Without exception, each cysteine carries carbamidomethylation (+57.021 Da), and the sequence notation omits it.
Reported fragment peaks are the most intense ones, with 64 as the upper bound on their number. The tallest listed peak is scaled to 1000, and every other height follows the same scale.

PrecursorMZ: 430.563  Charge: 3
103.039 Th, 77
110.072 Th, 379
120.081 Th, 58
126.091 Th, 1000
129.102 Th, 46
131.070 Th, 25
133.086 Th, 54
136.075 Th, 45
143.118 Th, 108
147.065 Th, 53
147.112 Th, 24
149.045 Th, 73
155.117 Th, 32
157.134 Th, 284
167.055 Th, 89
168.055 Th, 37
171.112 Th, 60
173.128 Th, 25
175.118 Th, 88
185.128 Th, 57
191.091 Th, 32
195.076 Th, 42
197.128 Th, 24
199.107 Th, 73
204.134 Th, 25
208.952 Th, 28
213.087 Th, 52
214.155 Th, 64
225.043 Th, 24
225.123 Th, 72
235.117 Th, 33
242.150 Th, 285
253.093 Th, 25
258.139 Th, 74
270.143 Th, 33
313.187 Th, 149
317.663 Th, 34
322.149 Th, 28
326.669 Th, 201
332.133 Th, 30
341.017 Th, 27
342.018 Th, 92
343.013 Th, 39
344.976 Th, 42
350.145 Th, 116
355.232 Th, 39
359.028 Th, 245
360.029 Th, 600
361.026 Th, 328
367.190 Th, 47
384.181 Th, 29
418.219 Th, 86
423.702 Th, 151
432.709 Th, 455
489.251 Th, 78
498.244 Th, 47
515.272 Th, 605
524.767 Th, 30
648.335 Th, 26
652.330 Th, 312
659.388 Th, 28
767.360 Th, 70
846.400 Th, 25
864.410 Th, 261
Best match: AK[+42.0106]ALPDHPGWR (confidence 99%)
Formula: C59H88N18O15
Intensity explained: 67%
From protein: Exopolysaccharide phosphotransferase SCO2592 (SCO2592, Q9L1I4)
Taxon: Streptomyces coelicolor
What each peak is: {"y1": 175.118, "y3": 418.219, "y4": 515.272, "y4^2": 258.139, "y5": 652.330, "y5^2": 326.669, "y6": 767.360, "y6^2": 384.181, "y7": 864.410, "y7^2": 432.709, "y8^2": 489.251, "y9^2": 524.767, "b2": 242.150, "b3": 313.187, "y4-17": 498.244, "y7-18": 846.400, "y7-18^2": 423.702, "b2-17": 225.123, "a2": 214.155, "int AL-28": 157.134, "int AL": 185.128, "int PD": 213.087, "int HP": 235.117, "int DH": 253.093, "int PDH": 350.145, "int K[+42.0106]AL": 355.232, "immonium H": 110.072, "immonium K(ac)-17": 126.091, "immonium K(ac)": 143.118}

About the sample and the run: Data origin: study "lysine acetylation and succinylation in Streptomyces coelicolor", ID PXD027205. Organism of origin: Streptomyces coelicolor. Sample details: strain: M145; material: mycelium cells; medium: TSB with 50 mM glucose; time: log phase, 2 days. Proteins were cut into peptides with trypsin. Acquisition: HCD on Q Exactive HF-X.